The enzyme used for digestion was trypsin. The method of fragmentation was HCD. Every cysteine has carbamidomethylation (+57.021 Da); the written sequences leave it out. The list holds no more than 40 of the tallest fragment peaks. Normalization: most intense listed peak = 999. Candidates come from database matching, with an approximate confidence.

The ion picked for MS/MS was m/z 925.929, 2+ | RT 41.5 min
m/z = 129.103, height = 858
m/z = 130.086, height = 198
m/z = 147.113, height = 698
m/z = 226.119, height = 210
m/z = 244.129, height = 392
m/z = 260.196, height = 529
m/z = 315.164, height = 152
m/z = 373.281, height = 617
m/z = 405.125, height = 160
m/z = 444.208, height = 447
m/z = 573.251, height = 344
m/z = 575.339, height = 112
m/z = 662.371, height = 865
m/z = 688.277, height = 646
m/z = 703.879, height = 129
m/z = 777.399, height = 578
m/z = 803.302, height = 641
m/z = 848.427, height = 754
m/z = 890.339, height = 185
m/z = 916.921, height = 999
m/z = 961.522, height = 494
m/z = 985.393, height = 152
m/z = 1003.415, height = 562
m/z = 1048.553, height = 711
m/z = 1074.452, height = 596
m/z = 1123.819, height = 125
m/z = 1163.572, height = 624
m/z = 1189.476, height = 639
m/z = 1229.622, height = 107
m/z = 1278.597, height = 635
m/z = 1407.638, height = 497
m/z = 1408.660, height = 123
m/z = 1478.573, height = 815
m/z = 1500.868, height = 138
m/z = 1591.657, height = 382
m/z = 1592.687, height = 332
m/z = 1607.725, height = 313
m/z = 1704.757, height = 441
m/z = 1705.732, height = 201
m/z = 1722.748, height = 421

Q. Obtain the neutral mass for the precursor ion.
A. The expression (m/z − 1.00728) × 2 evaluates to 1849.843 Da.

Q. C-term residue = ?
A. Lysine, K.

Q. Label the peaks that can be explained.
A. y1-H2O (129.103), y1-NH3 (130.086), y1 (147.113), b2-H2O (226.119), b2 (244.129), y2 (260.196), b3 (315.164), y3 (373.281), internal N(deam)SSD (405.125), b4 (444.208), b5 (573.251), y5 (575.339), y6 (662.371), b6 (688.277), y7 (777.399), b7 (803.302), y8 (848.427), b8 (890.339), p-H2O 2+ (916.921), y9 (961.522), b9-H2O (985.393), b9 (1003.415), y10 (1048.553), b10 (1074.452), y11 (1163.572), b11 (1189.476), y12 (1278.597), y13 (1407.638), b14 (1478.573), b15 (1591.657), y15 (1607.725), b16 (1704.757), y16-NH3 (1705.732), y16 (1722.748)

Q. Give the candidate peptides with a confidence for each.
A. KDAEEDDSLAN(deam)SSDLLK
Conf.: 99%

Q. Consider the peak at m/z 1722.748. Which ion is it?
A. The ion at m/z 1722.748 is y16, corresponding to the last 16 residues (DAEEDDSLANSSDLLK), charge 1+.